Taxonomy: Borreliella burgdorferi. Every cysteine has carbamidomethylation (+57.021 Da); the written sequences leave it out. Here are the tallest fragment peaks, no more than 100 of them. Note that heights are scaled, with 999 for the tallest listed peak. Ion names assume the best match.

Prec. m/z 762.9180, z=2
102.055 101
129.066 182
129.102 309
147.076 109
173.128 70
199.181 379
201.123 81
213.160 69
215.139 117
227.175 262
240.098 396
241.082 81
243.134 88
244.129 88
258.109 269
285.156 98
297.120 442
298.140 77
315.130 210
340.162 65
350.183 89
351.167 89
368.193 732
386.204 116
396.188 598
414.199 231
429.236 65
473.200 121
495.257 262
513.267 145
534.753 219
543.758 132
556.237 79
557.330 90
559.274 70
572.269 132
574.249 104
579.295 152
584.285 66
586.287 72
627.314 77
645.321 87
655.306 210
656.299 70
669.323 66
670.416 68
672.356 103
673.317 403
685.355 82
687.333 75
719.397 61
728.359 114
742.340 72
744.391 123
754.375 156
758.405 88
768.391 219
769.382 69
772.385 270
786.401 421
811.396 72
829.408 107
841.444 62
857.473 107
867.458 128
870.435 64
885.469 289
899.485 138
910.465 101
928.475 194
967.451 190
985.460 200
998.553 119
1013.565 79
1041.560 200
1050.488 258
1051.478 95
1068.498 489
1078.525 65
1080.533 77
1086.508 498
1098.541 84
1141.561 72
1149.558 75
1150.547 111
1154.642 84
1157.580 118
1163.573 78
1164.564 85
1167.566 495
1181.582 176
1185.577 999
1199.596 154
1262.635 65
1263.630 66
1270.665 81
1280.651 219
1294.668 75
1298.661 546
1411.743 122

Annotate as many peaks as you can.
240.10 -> b2 +(pyro)-EQ, 297.12 -> b3 +G, 396.19 -> b4 +V, 495.26 -> b5 +V, 967.45 -> b9, 1068.50 -> b10 +T, 534.75 -> b10++, 1167.57 -> b11 +V, 584.29 -> b11++, 1280.65 -> b12 +I, 227.18 -> y2-H2O, 1050.49 -> b10-H2O, 1051.48 -> b10-NH3, 1149.56 -> b11-H2O, 1150.55 -> b11-NH3, 1262.64 -> b12-H2O, 1263.63 -> b12-NH3, 368.19 -> a4, 285.16 -> internal QGV, 429.24 -> internal DTVI, 473.20 -> internal NDKD, 102.06 -> E immonium

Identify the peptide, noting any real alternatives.
(pyro)-EQGVVNDKDTVIII
Reliability: 0.99
Not ruled out: none

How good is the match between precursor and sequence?
The expected m/z is 762.9170, making the error +1.3 ppm.